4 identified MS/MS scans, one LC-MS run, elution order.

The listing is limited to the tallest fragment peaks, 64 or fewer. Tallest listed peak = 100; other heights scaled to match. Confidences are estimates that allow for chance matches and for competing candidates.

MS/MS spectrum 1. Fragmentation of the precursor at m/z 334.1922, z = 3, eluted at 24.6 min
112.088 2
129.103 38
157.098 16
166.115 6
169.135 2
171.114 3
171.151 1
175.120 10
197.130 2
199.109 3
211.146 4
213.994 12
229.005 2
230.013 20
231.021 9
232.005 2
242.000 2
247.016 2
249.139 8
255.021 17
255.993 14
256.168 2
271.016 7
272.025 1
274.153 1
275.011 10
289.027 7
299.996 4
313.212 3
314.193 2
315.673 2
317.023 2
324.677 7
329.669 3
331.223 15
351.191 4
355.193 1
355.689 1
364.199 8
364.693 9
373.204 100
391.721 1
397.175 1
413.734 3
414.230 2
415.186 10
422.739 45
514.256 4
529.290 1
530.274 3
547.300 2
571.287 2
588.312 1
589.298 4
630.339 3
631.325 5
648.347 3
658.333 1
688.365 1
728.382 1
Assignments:
- y1 +R, 175.120
- y2 +R, 331.223
- y2^2, 166.115
- y4 +TD, 547.300
- y4^2, 274.153
- y5 +T, 648.347
- y5^2, 324.677
- y6^2 +P, 373.204
- y6^3, 249.139
- y7^2 +V, 422.739
- b2 +GV, 157.098
- b3 +V, 256.168
- y2-18, 313.212
- y2-17, 314.193
- y4-18, 529.290
- y4-17, 530.274
- y5-18, 630.339
- y5-17, 631.325
- y5-18^2, 315.673
- y6-18^2, 364.199
- y6-17^2, 364.693
- y7-18^2, 413.734
- y7-17^2, 414.230
- a2, 129.103
- int(VP-28), 169.135
- int(PT-28), 171.114
- int(VP), 197.130
- int(PT), 199.109
- int(PTTD), 415.186
- int(PTTDR), 571.287
- imm R-17, 112.088
Candidates, best first:
1) GVVPTTDRR (0.99)
Backbone bonds with an ion: 6 of 8; Measured neutral mass: 999.555 Da

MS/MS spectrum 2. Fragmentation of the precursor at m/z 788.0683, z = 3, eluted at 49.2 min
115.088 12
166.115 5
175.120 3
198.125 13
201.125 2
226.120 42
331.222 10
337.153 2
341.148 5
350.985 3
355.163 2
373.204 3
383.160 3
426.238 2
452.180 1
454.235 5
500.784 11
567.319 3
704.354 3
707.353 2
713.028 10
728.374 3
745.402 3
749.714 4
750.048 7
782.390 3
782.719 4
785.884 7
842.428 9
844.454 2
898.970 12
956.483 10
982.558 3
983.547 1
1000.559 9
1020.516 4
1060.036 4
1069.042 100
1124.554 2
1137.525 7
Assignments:
- y1 +R, 175.120
- y2 +R, 331.222
- y2^2, 166.115
- y6, 745.402
- y6^2, 373.204
- y9 +GVV, 1000.559
- y9^2, 500.784
- y12^2 +YED, 704.354
- y13^2 +Y, 785.884
- y14^2 +I, 842.428
- y15^2 +I, 898.970
- y16^2 +D, 956.483
- y17^2 +Q, 1020.516
- y18^2 +P, 1069.042
- y18^3, 713.028
- b2 +PQ, 226.120
- y6-17, 728.374
- y9-18, 982.558
- y18-18^2, 1060.036
- y19-17^2, 1124.554
- a2, 198.125
- parent-17^3, 782.390
- int(PQD), 341.148
- int(PQDI), 454.235
- int(PQDII), 567.319
- parent-17^3 13C, 782.719
Candidates, best first:
1) PQPQDIIYYEDGVVPTTDRR (0.99)
Backbone bonds with an ion: 11 of 19; Measured neutral mass: 2361.183 Da

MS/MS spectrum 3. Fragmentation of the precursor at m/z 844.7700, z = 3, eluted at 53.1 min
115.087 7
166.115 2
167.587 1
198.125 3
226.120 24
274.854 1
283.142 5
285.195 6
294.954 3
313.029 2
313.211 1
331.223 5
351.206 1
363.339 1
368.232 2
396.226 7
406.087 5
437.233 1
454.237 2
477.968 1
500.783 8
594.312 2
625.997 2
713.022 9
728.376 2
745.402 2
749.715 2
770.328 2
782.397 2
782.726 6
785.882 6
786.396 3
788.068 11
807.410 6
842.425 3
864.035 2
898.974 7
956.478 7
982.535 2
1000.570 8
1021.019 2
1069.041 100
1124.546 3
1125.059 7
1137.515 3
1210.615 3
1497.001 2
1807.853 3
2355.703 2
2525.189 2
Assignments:
- y2 +RR, 331.223
- y2^2, 166.115
- y6, 745.402
- y9 +GVV, 1000.570
- y9^2, 500.783
- y13^2, 785.882
- y14^2 +I, 842.425
- y15^2 +I, 898.974
- y16^2 +D, 956.478
- y18^2 +PQ, 1069.041
- y20^3 +PQ, 788.068
- b4, 396.226
- y2-18, 313.211
- y6-17, 728.376
- y9-18, 982.535
- y19-17^2, 1124.546
- a4, 368.232
- int(PQ-28), 198.125
- int(PQ), 226.120
- int(GPQ), 283.142
Candidates, best first:
1) LGPQPQDIIYYEDGVVPTTDRR (0.90)
Backbone bonds with an ion: 9 of 21; Measured neutral mass: 2531.288 Da

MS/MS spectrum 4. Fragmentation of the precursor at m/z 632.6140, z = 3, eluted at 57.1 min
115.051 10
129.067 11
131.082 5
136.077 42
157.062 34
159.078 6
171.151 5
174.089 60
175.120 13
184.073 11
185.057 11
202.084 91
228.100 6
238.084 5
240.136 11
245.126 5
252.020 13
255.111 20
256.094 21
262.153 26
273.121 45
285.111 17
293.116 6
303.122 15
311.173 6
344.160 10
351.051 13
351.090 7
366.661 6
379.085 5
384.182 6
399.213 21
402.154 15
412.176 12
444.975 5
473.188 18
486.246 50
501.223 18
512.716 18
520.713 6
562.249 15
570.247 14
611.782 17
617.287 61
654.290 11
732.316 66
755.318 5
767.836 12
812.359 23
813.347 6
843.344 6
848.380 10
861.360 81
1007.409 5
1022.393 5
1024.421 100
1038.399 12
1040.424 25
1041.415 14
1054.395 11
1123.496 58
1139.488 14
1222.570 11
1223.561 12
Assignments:
- y1 +R, 175.120
- y2 +S, 262.153
- y3 +H, 399.213
- y4 +S, 486.246
- y5 +M, 617.287
- y6 +D, 732.316
- y6^2, 366.661
- y7 +E, 861.360
- y8 +Y, 1024.421
- y8^2, 512.716
- y9 +V, 1123.496
- y9^2, 562.249
- y10 +V, 1222.570
- y10^2, 611.782
- y2-17, 245.126
- y7-18, 843.344
- int(SA-28), 131.082
- int(SA), 159.078
- int(NS-28), 174.089
- int(NS-18), 184.073
- int(NS), 202.084
- int(NSA-18), 255.111
- int(NSA), 273.121
- int(YE), 293.116
- int(NSAA), 344.160
- imm Y, 136.077
Candidates, best first:
1) [Acetyl]-KNSAAC[Carbamidomethyl]VVYEDMSHSR (0.90)
Backbone bonds with an ion: 10 of 15; Measured neutral mass: 1894.820 Da

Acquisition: Species sampled: Homo sapiens. The experiment used HCD for fragmentation.